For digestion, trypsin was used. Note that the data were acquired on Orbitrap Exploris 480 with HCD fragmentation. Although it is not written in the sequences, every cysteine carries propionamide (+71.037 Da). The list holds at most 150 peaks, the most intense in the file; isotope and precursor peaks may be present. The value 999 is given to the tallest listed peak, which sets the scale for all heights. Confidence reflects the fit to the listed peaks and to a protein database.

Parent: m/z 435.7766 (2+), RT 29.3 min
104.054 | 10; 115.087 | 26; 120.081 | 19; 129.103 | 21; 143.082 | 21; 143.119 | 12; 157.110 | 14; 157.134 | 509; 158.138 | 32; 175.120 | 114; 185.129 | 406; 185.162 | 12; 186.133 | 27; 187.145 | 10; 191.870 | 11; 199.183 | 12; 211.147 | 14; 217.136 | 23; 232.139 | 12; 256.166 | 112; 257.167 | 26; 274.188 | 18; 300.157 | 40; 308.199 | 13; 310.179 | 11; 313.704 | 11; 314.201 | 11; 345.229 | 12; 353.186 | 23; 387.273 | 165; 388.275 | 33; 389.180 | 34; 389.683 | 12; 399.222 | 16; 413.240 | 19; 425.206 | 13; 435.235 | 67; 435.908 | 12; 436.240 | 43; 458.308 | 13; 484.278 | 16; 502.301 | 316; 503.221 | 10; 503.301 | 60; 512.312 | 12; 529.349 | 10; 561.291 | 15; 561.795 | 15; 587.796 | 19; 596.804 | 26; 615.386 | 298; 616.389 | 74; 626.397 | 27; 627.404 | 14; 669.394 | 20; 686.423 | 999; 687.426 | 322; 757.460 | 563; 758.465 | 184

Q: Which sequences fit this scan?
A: LAALDLVR
P(correct): 99%

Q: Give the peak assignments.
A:
- 175.120: y1
- 274.188: y2
- 387.273: y3
- 502.301: y4
- 615.386: y5
- 308.199: y5++
- 686.423: y6
- 757.460: y7
- 185.129: b2
- 256.166: b3
- 484.278: b5
- 157.110: y1-H2O
- 669.394: y6-NH3
- 157.134: a2
- 115.087: int AA-CO
- 143.082: int AA
- 300.157: int ALD
- 413.240: int ALDL
- 158.138: a2 13C
- 186.133: b2 13C
- 257.167: b3 13C
- 388.275: y3 13C
- 503.301: y4 13C
- 616.389: y5 13C
- 687.426: y6 13C
- 758.465: y7 13C